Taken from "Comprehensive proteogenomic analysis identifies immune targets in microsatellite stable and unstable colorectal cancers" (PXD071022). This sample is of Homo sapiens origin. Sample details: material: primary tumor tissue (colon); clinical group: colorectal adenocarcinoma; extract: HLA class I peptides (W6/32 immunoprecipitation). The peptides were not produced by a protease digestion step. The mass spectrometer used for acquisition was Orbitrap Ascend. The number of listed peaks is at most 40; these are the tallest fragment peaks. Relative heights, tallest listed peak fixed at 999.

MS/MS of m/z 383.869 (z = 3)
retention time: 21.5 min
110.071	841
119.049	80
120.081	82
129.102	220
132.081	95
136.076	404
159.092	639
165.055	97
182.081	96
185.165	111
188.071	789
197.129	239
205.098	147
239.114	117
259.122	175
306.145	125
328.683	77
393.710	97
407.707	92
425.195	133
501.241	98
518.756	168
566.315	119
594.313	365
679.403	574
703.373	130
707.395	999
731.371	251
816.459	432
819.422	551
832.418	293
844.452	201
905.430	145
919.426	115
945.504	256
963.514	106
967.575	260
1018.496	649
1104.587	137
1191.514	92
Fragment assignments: 205.098: y(1) +W; 306.145: y(2) +T; 518.756: y(8)++; 707.395: b(6); 844.452: b(7) +H; 945.504: b(8) +T; 425.195: y(3)-H2O; 919.426: y(7)-H2O; 1018.496: y(8)-H2O; 185.165: a(2); 679.403: a(6); 816.459: a(7); 239.114: HT internal; 110.071: imm H; 159.092: imm W
Peptide candidates:
1. LVRNSHHTW (confidence 99%)
Theoretical neutral mass: 1148.5839 Da
Intensity explained: 52%
Cleavages seen: 4 of 8
Precursor neutral mass: 1148.585 Da
Order taken from the database: V2-H6